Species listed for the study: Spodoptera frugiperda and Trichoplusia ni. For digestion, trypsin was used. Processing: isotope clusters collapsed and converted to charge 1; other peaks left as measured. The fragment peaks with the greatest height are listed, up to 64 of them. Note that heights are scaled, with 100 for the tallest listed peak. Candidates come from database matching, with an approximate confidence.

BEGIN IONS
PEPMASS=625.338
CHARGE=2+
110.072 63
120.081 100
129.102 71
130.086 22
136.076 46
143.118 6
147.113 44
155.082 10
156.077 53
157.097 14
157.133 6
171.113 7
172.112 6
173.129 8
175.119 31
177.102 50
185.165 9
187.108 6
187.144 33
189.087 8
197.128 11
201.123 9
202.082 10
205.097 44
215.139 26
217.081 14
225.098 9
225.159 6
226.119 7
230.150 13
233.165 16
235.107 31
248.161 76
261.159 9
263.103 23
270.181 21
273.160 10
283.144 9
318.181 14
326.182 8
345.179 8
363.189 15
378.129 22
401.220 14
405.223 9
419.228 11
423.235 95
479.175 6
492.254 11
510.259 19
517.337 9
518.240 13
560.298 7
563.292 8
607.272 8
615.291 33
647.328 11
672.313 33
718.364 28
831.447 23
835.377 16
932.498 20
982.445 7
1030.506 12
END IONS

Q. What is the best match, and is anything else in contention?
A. GFLTLASHPGLH, 99%

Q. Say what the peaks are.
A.
mz,ion
110.072,Imm-H
120.081,Imm-F
156.077,y1
177.102,a2
205.097,b2
318.181,b3
326.182,y3
401.220,b4-H2O
405.223,b8-H2O++
419.228,b4
423.235,y4
560.298,y5
647.328,y6
718.364,y7
831.447,y8
932.498,y9

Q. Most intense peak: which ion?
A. m/z 120.081 is due to Imm-F, that is, the immonium ion of phenylalanine.

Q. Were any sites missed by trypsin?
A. Count: 0.

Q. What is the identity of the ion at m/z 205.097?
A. mz=205.097; ion=b2; description=the first 2 residues (GF), charge 1+